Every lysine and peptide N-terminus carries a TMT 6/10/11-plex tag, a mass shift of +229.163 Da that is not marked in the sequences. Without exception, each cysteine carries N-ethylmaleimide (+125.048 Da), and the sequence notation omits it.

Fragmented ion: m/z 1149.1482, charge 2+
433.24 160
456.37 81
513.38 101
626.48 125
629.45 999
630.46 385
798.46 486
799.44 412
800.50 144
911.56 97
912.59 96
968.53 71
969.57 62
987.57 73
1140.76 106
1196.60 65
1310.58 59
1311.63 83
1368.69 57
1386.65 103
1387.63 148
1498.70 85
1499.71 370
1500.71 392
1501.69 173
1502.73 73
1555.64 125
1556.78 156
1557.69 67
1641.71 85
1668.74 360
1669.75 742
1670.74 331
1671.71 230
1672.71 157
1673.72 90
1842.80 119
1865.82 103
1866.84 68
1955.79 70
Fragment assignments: y2 +GK at 433.24 | y4 +PV at 629.45 | y8 at 987.57 | y11 +GCN at 1386.65 | y12 +L at 1499.71 | b2 +IL at 456.37 | b3 +G at 513.38 | b4 +L at 626.48 | b6 +GD at 798.46 | b7 +L at 911.56 | b8 +G at 968.53 | b9 +C at 1196.60 | b10 +N at 1310.58 | b12 +GM at 1498.70 | b13 +G at 1555.64 | b14 +I at 1668.74 | y10-18 at 1311.63 | y11-18 at 1368.69 | y4 M+1 at 630.46 | y12 M+1 at 1500.71
Peptide matches: {"ILGLGDLGCNGMGIPVGK": 0.99}
Modified residues: only the fixed ones
Formula: C96[13C]8H175N23[15N]2O28S2
Theoretical neutral mass: 2296.2689 Da
Precursor error: +5.6 ppm
Intensity explained: 55%
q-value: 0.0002
Precursor neutral mass: 2296.282 Da
Residues the ladder does not order: I1-L2, G5-D6, G11-M12, P15-V16, G17-K18

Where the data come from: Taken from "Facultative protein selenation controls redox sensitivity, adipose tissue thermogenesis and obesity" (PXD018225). Sample species: Mus musculus. For digestion, trypsin was used. Acquired on LTQ Orbitrap Velos with CID. Fragment m/z values are accurate only to about 0.5.